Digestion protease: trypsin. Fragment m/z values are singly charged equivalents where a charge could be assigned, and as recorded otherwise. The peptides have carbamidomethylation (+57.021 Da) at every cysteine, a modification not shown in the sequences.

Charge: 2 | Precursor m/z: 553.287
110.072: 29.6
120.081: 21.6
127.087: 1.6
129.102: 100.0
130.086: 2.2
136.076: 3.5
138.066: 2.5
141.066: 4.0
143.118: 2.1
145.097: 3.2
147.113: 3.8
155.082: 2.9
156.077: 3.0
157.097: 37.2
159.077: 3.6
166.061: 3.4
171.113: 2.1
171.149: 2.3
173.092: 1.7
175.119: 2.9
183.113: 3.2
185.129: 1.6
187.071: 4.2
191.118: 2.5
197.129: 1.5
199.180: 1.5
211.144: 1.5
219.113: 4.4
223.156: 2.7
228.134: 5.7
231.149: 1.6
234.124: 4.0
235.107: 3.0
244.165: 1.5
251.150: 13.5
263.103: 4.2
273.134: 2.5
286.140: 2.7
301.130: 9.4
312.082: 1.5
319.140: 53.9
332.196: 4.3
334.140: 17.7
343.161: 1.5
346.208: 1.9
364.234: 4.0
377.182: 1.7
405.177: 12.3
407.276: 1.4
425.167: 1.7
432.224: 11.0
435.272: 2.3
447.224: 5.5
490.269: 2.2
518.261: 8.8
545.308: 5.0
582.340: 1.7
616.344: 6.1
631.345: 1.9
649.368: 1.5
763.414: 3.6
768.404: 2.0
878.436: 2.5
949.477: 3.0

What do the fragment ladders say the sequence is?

The neutral mass is 1104.559 Da for the 2+ precursor at m/z 553.287.

y ions: C-terminus first, starting mass water plus a proton (19.018):
y2 319.140: +300.122 = possibly H + Y, or N + W (order not shown)
y3 432.224: +113.084 = L/I
y4 545.308: +113.084 = L/I
y5 616.344: +71.036 = A
y6 763.414: +147.070 = F
y7 878.436: +115.022 = D
y8 949.477: +71.041 = A
Last y ion to whole peptide (MH+): 156.09 = possibly R, or G + V (order not shown)

Reading the b ions from the N-terminus, with a proton (1.007) as the start:
b 157.097: +156.090 = possibly R, or G + V (order not shown)
b 228.134: +71.037 = A
b 343.161: +115.027 = D

From these steps alone: [gap 156.090]ADFALL[gap 300.122]. L stands for leucine or isoleucine, which have the same mass.

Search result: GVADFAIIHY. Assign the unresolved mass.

156.090 Da is GV, whose residues add up to 156.090.
300.122 Da is HY, whose residues add up to 300.122.
The whole peptide comes to 1104.560 Da, against 1104.559 measured.

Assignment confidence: 99%
Assignments: {"319.14": "y2", "432.22": "y3", "545.31": "y4", "616.34": "y5", "763.41": "y6", "878.44": "y7", "949.48": "y8", "157.10": "b2", "228.13": "b3", "343.16": "b4", "301.13": "y2-H2O", "129.10": "a2", "143.12": "int VA-CO", "159.08": "int AD-CO", "171.11": "int VA", "185.13": "int AI", "187.07": "int AD", "191.12": "int FA-CO", "219.11": "int FA", "223.16": "int IH-CO", "235.11": "int DF-CO", "251.15": "int IH", "263.10": "int DF", "286.14": "int VAD", "332.20": "int FAI", "334.14": "int ADF", "364.23": "int IIH", "405.18": "int ADFA", "435.27": "int AIIH", "447.22": "int DFAI", "110.07": "imm. H", "120.08": "imm. F", "136.08": "imm. Y"}